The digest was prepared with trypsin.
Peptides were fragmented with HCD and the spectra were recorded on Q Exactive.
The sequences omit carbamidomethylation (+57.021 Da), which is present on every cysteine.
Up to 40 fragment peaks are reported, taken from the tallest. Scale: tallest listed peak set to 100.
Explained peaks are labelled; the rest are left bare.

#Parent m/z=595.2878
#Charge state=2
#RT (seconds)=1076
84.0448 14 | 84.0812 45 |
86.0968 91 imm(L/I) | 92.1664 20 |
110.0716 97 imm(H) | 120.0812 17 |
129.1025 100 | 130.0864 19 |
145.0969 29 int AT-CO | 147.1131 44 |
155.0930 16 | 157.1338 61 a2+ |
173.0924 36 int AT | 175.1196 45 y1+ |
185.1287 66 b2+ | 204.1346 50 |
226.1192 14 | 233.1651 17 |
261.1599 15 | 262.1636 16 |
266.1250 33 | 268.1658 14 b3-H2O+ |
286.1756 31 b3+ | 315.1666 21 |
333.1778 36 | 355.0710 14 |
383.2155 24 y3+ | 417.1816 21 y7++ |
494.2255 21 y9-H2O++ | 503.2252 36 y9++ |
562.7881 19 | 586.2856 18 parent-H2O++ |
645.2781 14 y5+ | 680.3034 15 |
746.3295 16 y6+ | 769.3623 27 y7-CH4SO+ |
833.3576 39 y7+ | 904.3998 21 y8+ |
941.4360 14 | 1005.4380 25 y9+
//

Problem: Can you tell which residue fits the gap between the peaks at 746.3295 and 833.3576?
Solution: Peak-to-peak difference 87.0281; matches serine (S), residue mass 87.0320.

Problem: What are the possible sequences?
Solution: LATASTM(ox)DHAR
Probability correct: 0.99
Could also be: nothing close

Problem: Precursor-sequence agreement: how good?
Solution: Theory gives m/z 595.2851; the error is then +4.5 ppm.

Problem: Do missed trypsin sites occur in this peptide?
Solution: Count: 0.